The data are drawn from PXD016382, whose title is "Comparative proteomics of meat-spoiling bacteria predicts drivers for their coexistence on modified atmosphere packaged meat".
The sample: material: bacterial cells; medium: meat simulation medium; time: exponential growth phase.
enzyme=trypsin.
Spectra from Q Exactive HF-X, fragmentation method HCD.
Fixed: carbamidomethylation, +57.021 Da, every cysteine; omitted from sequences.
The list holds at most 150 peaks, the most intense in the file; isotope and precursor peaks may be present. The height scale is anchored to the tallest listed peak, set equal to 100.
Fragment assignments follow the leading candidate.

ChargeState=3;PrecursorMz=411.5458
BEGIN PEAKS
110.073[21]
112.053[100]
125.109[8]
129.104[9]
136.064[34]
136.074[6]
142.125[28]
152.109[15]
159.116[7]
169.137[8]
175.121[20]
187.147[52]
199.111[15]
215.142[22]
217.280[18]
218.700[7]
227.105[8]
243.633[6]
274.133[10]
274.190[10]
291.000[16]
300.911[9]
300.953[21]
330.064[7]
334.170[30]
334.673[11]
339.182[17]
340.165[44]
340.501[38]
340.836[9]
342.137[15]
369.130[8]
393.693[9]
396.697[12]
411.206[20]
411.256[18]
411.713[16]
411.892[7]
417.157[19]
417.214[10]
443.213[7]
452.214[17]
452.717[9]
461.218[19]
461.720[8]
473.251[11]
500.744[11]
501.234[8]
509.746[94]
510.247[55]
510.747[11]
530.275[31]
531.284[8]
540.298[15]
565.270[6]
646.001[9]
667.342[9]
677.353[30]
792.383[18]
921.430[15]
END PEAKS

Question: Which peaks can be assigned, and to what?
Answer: 175.121 y1; 274.190 y2; 540.298 y4; 677.353 y5; 339.182 y5(2+); 792.383 y6; 396.697 y6(2+); 921.430 y7; 461.218 y7(2+); 509.746 y8(2+); 340.165 y8(3+); 215.142 b2; 452.214 y7-H2O(2+); 500.744 y8-H2O(2+); 501.234 y8-NH3(2+); 187.147 a2; 199.111 int. TP; 227.105 int. PE; 342.137 int. PED; 110.073 immonium H; 340.501 y8(3+) M+1; 340.836 y8(3+) M+2; 452.717 y7-H2O(2+) M+1; 461.720 y7(2+) M+1; 510.247 y8(2+) M+1; 510.747 y8(2+) M+2

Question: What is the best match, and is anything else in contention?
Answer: LTPEDHEHVR
Conf.: 0.99